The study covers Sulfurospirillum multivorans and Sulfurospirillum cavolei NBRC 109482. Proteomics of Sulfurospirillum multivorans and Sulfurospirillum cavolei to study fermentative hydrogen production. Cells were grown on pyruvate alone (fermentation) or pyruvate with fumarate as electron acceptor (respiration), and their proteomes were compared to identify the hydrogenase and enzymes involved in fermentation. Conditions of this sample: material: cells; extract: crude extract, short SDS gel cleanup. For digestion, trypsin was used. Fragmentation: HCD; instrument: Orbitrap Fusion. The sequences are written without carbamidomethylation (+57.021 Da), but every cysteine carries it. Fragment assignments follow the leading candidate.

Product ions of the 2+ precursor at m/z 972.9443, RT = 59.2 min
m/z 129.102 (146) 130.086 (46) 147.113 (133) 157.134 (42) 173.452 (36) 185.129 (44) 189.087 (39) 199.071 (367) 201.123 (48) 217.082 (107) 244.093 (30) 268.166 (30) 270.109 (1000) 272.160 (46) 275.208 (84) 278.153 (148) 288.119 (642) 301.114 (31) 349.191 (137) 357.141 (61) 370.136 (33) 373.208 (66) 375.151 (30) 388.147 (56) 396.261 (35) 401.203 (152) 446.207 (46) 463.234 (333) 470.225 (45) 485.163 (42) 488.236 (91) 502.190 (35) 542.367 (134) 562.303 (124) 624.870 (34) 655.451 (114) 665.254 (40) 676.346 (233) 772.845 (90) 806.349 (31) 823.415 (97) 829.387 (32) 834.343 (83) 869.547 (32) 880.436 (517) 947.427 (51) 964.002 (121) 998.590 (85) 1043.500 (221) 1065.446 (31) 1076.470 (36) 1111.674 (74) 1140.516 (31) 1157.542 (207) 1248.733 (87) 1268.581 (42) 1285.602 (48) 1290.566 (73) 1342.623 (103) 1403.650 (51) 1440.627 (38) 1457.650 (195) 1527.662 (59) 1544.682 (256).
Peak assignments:
- 147.113: y1
- 278.153: y2
- 349.191: y3
- 463.234: y4
- 562.303: y5
- 676.346: y6
- 823.415: y7
- 880.436: y8
- 1043.500: y9
- 1157.542: y10
- 1285.602: y11
- 1342.623: y12
- 1457.650: y13
- 1544.682: y14
- 772.845: y14++
- 829.387: y15++
- 217.082: b2
- 288.119: b3
- 401.203: b4
- 488.236: b5
- 1065.446: b10
- 129.102: y1-H2O
- 130.086: y1-NH3
- 446.207: y4-NH3
- 1140.516: y10-NH3
- 1268.581: y11-NH3
- 1440.627: y13-NH3
- 1527.662: y14-NH3
- 199.071: b2-H2O
- 270.109: b3-H2O
- 470.225: b5-H2O
- 189.087: a2
- 373.208: a4
- 157.134: int(AL-CO)
- 185.129: int(AL)
- 201.123: int(LS)
- 272.160: int(ALS)
- 301.114: int(N(deam)GQ)
- 388.147: int(SN(deam)GQ)
Potential peptides:
1) DTALSN(deam)GQNYGFNVNAMK (0.99)
Formula: C82H125N23O30S
Precursor mass error: +2.9 ppm
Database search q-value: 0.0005
From protein: L-proline glycine betaine binding ABC transporter protein ProX (proX, A0AA86AIF1)
Species: Sulfurospirillum multivorans
Observed mass: 1943.874 Da